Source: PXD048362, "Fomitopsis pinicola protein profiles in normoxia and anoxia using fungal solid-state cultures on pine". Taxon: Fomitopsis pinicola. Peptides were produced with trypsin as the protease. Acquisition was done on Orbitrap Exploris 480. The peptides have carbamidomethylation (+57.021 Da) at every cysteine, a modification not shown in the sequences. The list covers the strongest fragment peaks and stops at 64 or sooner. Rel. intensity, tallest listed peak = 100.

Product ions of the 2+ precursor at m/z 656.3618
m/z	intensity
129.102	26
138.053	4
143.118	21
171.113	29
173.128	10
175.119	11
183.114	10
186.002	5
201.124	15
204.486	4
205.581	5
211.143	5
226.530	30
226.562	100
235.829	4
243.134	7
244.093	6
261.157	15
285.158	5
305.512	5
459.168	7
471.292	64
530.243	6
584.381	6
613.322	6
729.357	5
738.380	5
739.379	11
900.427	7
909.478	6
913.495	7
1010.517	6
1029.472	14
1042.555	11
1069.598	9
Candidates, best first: {"VAVEDDVIPLNK": 0.99}
PTMs: none | Molecular formula: C58H98N14O20 | Calculated mass: 1310.7082 Da | Bonds covered: 6 of 11 | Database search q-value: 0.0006 | Neutral mass: 1310.709 Da | Stretches of unproven order: V1-A2, D5-V7, P9-L10, N11-K12
What each peak is: 129.102 [y1-H2O], 143.118 [a2], 171.113 [b2], 261.157 [y2], 471.292 [y4], 584.381 [y5], 913.495 [y8], 1042.555 [y9]